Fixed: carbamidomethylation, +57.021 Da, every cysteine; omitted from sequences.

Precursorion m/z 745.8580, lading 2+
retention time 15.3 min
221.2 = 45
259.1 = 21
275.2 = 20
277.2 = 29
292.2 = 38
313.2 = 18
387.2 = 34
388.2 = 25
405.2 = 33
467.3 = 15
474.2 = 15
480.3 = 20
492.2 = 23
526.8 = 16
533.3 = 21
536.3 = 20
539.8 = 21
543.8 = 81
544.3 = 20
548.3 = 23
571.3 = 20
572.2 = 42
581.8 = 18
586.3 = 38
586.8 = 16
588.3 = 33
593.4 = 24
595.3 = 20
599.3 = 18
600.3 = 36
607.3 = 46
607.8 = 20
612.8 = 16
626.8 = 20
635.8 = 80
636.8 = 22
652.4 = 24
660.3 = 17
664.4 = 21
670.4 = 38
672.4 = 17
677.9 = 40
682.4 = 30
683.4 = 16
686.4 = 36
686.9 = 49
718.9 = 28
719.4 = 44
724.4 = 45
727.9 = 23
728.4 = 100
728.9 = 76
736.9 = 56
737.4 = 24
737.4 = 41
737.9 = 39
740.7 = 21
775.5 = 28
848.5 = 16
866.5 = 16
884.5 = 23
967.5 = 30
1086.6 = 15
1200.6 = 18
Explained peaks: y2+ (221.2), b2-H2O+ (259.1), y3-NH3+ (275.2), b2+ (277.2), y3+ (292.2), b3-H2O+ (387.2), b3+ or y4+ (405.2), b4-H2O+ (474.2), b4+ (492.2), y5+ (533.3), y10++ or b9++ (543.8), b10++ (600.3), b5+ (607.3), y11++ (607.8), b11++ (635.8), y6-H2O+ (652.4), y6+ (670.4), b12++ (686.4), p-H2O++ (736.9), y8-H2O+ (866.5), y8+ (884.5), y10+ (1086.6)
Proposed peptide: EFQSDLTHQLATT (99%)
Formula: C64H99N17O24
Share of listed intensity explained: 39%
Backbone bonds with an ion: 9 of 12
Species: Saccharomyces cerevisiae
Neutral mass: 1489.701 Da
Stretches of unproven order: E1-F2, L6-T7, Q9-L10

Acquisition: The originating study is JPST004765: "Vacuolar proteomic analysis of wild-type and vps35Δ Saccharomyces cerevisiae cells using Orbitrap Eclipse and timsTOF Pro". The sample is from Saccharomyces cerevisiae. Label-free proteomics of vacuoles isolated from wild-type and vps35Δ (retromer-deficient) Saccharomyces cerevisiae BY4741 cells harvested at stationary phase. The aim is to identify retromer cargoes that accumulate on vacuoles when retromer fails and that promote vacuolar membrane curvature linked to lipid droplet degradation. The sample: strain: BY4741; material: isolated vacuoles; genotype: vps35 deletion; time: stationary phase. The protease used was trypsin. Fragments were measured at unit resolution, so match them within 0.5 m/z.